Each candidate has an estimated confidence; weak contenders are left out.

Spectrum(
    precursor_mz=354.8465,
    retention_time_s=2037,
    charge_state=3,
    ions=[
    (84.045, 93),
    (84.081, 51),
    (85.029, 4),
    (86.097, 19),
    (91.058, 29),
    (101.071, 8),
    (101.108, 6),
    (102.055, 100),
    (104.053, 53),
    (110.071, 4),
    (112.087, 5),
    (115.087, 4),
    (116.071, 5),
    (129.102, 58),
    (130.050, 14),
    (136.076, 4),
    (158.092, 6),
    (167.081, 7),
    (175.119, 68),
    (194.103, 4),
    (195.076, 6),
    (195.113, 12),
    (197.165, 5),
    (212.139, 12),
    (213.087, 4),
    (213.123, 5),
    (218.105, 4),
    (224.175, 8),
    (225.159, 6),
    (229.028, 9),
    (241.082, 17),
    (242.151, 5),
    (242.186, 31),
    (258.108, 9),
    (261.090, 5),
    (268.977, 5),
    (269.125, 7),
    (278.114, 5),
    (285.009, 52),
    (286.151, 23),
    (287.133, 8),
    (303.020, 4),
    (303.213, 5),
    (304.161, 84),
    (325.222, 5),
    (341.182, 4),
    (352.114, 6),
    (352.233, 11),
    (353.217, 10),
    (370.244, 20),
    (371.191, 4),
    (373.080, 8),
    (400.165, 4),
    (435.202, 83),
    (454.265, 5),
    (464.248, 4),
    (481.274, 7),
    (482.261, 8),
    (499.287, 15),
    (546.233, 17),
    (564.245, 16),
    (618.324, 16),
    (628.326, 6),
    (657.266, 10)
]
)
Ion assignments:
m/z 175.119: y1+ +R
m/z 304.161: y2+ +E
m/z 435.202: y3+ +M
m/z 218.105: y3++
m/z 564.245: y4+ +E
m/z 242.186: b2+ +KL
m/z 370.244: b3+ +Q
m/z 499.287: b4+ +E
m/z 628.326: b5+ +E
m/z 158.092: y1-NH3+
m/z 286.151: y2-H2O+
m/z 287.133: y2-NH3+
m/z 546.233: y4-H2O+
m/z 224.175: b2-H2O+
m/z 225.159: b2-NH3+
m/z 352.233: b3-H2O+
m/z 353.217: b3-NH3+
m/z 481.274: b4-H2O+
m/z 482.261: b4-NH3+
m/z 101.108: a1+
m/z 242.151: int LQ
m/z 258.108: int QE
m/z 261.090: int EM
m/z 371.191: int LQE
m/z 84.045: imm(E-H2O)
m/z 84.081: imm(K-NH3)
m/z 86.097: imm(L/I)
m/z 101.071: imm(Q)
m/z 102.055: imm(E)
m/z 104.053: imm(M)
m/z 112.087: imm(R-NH3)
Best hit: KLQEEMER 0.99
Elemental formula: C43H75N13O16S; Theoretical neutral mass: 1061.5175 Da; Error: +0.1 ppm; Explained intensity: 70%; Bond coverage: 6 of 7; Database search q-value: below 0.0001; Observed mass: 1061.518 Da

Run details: Taxonomy: Arabidopsis thaliana. Sample details: material: seedlings; time: 8 days growth, 6 h biotin labelling; medium: liquid medium; extract: streptavidin-purified biotinylated proteins, on-bead trypsin digest. The peptides come from proteins digested with trypsin. The measurements were made on Q Exactive Plus.